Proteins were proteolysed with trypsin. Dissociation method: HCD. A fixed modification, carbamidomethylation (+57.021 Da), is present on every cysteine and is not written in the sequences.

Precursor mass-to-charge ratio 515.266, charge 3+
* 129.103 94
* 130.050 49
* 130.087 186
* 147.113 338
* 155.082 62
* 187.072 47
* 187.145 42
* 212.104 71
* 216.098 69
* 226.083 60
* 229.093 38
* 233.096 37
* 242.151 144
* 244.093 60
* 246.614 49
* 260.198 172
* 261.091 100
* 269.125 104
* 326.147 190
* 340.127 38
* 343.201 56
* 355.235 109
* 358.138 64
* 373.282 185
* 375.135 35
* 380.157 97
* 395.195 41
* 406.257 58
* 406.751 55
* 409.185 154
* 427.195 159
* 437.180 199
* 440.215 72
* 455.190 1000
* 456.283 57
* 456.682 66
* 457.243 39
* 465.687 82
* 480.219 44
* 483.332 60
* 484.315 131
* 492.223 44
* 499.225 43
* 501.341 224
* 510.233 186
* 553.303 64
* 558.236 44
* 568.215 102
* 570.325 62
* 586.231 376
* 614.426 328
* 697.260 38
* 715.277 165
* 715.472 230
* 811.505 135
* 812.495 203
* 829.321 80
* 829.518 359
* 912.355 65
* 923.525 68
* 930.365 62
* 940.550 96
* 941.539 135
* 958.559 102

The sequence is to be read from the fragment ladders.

Precursor record: m/z 515.266 | charge 3+ | neutral mass 1542.776 Da.

y series, read from the C-terminus, beginning at water plus a proton (19.018):
y1 147.113: +128.095 = K
y2 260.198: +113.085 = L/I
y3 373.282: +113.084 = L/I
y4 501.341: +128.059 = Q
y5 614.426: +113.085 = L/I
y6 715.472: +101.046 = T
y7 829.518: +114.046 = N
y8 958.559: +129.041 = E
From the final y ion to the full peptide (MH+): 585.22 = an unresolved gap

Reading the b ions from the N-terminus, with a proton (1.007) as the start:
b2 155.082: +154.075 = a gap, perhaps G + P
b3 212.104: +57.022 = G
b4 269.125: +57.021 = G
b5 326.147: +57.022 = G
b6 455.190: +129.043 = E
b7 586.231: +131.041 = M
b8 715.277: +129.046 = E
b9 829.321: +114.044 = N
b10 930.365: +101.044 = T

From these steps alone: [154.075]GGGEMENTLQLLK. L = Leu or Ile.

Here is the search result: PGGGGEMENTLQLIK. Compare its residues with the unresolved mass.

Gap 154.075 -> PG (154.074)
The whole peptide comes to 1542.771 Da, against 1542.776 measured.

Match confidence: 0.99
Peaks accounted for: b6 (455.190), b7 (586.231), y7 (829.518), y1 (147.113), y5 (614.426), y6 (715.472), y4 (501.341), y7-17 (812.495), b6-18 (437.180), b5 (326.147), y1-17 (130.087), y3 (373.282), y2 (260.198), b8 (715.277), a6 (427.195), LQ internal (242.151), y8-17 (941.539), y7-18 (811.505), y4-17 (484.315), LQL internal (355.235), b4 (269.125), y8 (958.559), b7-18 (568.215), EM internal (261.091), y8-18 (940.550), y1-18 (129.103), b9 (829.321), b3 (212.104), NT internal (216.098), b10-18 (912.355), b2 (155.082), b10 (930.365), EN internal (244.093), y4-18 (483.332), EN-18 internal (226.083), y7-18(2+) (406.257), TLQL internal (456.283), TLQ internal (343.201), y7-17(2+) (406.751), GE internal (187.072), a7 (558.236), y3(2+) (187.145), NTLQ internal (457.243), b8-18 (697.260), GGGG internal (229.093), EM-28 internal (233.096), MEN internal (375.135)